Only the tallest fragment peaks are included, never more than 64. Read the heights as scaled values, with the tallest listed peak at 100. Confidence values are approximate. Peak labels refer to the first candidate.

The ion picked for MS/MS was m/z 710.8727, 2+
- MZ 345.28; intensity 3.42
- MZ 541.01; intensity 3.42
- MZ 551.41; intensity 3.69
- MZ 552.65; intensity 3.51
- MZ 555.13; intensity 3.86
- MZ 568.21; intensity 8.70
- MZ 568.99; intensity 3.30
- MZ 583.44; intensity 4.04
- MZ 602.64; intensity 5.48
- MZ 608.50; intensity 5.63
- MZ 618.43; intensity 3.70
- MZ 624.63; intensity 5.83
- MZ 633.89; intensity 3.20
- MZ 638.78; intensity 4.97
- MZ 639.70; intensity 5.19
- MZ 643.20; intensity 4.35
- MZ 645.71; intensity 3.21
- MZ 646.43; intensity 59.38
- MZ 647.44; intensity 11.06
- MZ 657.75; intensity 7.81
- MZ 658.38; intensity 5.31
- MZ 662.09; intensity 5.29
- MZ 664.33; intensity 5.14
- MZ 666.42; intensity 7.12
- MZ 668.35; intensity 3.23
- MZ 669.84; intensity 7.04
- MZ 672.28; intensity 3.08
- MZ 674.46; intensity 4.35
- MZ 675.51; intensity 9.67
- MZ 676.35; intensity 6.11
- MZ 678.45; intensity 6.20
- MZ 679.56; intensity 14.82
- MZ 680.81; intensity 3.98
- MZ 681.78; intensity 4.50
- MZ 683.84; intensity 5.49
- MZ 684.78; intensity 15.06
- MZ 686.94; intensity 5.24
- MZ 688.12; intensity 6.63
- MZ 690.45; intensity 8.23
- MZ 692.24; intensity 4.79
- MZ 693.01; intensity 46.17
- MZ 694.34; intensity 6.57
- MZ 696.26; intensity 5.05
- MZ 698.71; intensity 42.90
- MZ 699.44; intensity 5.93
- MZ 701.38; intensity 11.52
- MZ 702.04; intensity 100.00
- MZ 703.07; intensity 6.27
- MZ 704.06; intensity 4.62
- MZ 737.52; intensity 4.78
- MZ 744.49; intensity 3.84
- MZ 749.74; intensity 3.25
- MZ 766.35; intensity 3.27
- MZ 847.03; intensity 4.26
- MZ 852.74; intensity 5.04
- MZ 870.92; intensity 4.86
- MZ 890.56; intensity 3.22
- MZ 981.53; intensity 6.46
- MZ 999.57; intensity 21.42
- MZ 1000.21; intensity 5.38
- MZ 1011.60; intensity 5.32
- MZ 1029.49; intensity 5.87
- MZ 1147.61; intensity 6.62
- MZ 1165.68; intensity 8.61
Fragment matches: parent-H2O++ at 702.04 | y11++ at 646.43 | y8 at 999.57 | y9++ at 568.21 | b10 at 1165.68 | b6-H2O at 666.42 | b10-H2O at 1147.61 | y8-H2O at 981.53 | b9 at 1029.49 | y5 at 608.50 | b9-H2O at 1011.60 | y6 at 737.52 | b5-H2O at 551.41
Assignment: EGVK[Label:13C(6)15N(2)]FDESEK[Label:13C(6)15N(2)]TK[Label:13C(6)15N(2)]
Certainty: very strong
Modified residues: a heavy SILAC label on K4, a heavy SILAC label on K10 and a heavy SILAC label on K12
Calculated mass: 1419.7308 Da
Mass error: +0.1 ppm
Protein match: Endoplasmin (Hsp90b1, P08113)
Order taken from the database: G2-V3, F5-D6, S8-E9, T11-K12

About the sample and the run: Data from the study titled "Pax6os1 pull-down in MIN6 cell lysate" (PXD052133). The sample was sourced from Mus musculus. Sample details: strain: MIN6; material: cell lysate; treatment: RNA pull-down; bait: Pax6os1 (heavy) mixed with Slc16a1 3' UTR control (light). The proteins were cleaved with trypsin. Tandem mass spectra were obtained on Orbitrap Fusion by means of CID fragmentation. Expect fragment mass errors of up to 0.5 m/z.